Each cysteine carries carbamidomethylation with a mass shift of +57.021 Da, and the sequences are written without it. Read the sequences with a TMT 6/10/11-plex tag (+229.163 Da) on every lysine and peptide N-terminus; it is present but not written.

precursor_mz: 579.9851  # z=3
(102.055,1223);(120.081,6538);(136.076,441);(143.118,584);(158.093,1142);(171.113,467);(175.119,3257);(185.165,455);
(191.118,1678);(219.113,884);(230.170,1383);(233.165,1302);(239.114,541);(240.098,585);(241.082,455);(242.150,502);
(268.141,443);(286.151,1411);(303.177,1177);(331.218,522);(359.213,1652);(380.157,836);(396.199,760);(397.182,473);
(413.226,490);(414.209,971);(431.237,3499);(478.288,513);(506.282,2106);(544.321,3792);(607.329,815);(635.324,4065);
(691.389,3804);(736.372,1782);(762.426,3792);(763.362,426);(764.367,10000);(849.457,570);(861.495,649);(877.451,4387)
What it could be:
#1 EFEELVAFIQQR: 0.99
Modifications: only the fixed ones
Molecular formula: C77[13C]4H125N18[15N]O23
Mass error: +2.0 ppm
Taxon: Mus musculus
Order not shown by the fragments: none
What each peak is:
b4: 764.367
F immonium: 120.081
b5: 877.451
b3: 635.324
y5: 691.389
y4: 544.321
y6: 762.426
y3: 431.237
y1: 175.119
b2: 506.282
a4: 736.372
internal AF-CO: 191.118
b1: 359.213
y2-NH3: 286.151
whole tag: 230.170
E immonium: 102.055
y2: 303.177
y1-NH3: 158.093
y3-NH3: 414.209
internal AF: 219.113
a3: 607.329
y7: 861.495
internal VA-CO: 143.118
a5: 849.457
a1: 331.218
a2: 478.288
internal IQ: 242.150
y3-H2O: 413.226
internal VA: 171.113

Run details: This one is from Mus musculus. The sample: strain: C57BL/6 background; material: tibialis anterior muscle; health: mixed: healthy and Duchenne muscular dystrophy models; time: 80 weeks of age; multiplexed genotypes: wild type, mdx, mdx52 (3 mice each); fraction: IEF fraction 30. Protein cleavage by trypsin. Measured on Q Exactive (HCD).